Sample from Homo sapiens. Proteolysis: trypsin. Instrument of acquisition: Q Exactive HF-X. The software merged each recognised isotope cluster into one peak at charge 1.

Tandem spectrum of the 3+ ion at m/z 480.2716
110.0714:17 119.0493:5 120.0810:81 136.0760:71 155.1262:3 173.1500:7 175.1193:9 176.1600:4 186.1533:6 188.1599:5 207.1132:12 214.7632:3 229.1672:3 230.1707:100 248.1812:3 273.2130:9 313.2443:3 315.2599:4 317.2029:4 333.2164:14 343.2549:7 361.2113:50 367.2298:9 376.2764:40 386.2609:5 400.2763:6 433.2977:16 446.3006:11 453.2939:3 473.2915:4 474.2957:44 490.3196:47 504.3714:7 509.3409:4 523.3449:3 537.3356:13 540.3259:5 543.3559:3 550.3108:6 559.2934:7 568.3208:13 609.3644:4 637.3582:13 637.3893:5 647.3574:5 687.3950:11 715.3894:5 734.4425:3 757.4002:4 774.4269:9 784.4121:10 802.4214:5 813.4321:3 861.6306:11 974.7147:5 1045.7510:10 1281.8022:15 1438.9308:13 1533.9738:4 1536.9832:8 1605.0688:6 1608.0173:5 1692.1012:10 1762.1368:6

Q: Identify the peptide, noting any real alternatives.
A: RPVGASFSFGGK(+229.16)
Estimated confidence: 0.99
Also possible: -

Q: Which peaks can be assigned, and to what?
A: 120.0810 is imm(F), 230.1707 is tag ion, 376.2764 is y1, 433.2977 is y2, 473.2915 is y3-NH3, 490.3196 is y3, 540.3259 is a6, 550.3108 is b6-H2O, 568.3208 is b6, 637.3893 is y4, 687.3950 is a7, 715.3894 is b7, 774.4269 is a8, 784.4121 is b8-H2O, 802.4214 is b8

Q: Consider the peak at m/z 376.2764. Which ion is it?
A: The peak at m/z 376.2764 is the ion y1, which here means the last residue (K), charge 1+.

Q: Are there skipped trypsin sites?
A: There are none.

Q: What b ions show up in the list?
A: b6, b7 and b8.